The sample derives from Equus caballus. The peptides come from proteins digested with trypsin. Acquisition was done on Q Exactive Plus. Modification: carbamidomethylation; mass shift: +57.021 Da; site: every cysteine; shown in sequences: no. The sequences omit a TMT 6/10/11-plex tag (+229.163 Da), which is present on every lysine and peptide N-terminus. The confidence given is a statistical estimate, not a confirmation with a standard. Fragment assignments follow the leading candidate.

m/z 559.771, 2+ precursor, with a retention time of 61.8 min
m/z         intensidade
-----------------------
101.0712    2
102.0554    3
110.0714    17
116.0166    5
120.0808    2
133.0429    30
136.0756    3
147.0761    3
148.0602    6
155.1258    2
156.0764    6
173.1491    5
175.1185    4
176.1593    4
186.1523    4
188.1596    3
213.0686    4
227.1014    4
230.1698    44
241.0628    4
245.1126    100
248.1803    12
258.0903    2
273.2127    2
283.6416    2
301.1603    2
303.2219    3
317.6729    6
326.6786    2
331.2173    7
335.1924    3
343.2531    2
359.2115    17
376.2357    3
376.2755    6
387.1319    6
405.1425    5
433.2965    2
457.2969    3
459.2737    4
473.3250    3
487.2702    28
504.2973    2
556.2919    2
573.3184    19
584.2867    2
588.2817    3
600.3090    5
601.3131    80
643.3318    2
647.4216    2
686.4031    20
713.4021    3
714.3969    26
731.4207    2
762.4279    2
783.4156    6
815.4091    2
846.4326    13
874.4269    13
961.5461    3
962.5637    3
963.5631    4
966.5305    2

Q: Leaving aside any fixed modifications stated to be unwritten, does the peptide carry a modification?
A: The answer is no.

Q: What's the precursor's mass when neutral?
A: 1117.527 Da, calculated as (m/z − 1.00728) × 2.

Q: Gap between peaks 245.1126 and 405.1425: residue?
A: The match is cysteine (C) with carbamidomethylation: gap 160.0299, residue mass 160.0306.

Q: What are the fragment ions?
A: 148.0602: y1, 245.1126: y2, 405.1425: y3, 359.2115: b1, 487.2702: b2, 601.3131: b3, 714.3969: b4, 874.4269: b5, 227.1014: y2-H2O, 387.1319: y3-H2O, 584.2867: b3-NH3, 331.2173: a1, 459.2737: a2, 573.3184: a3, 686.4031: a4, 846.4326: a5, 258.0903: int(CP), 101.0712: imm(Q), 102.0554: imm(E), 133.0429: imm(C(cam)), 230.1698: cleaved tag

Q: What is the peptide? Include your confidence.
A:
* EQNICPE (prob. 99%)

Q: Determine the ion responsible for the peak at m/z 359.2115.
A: m/z 359.2115 is b1: the first residue (E), charge 1+.

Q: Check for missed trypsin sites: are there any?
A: No missed cleavages.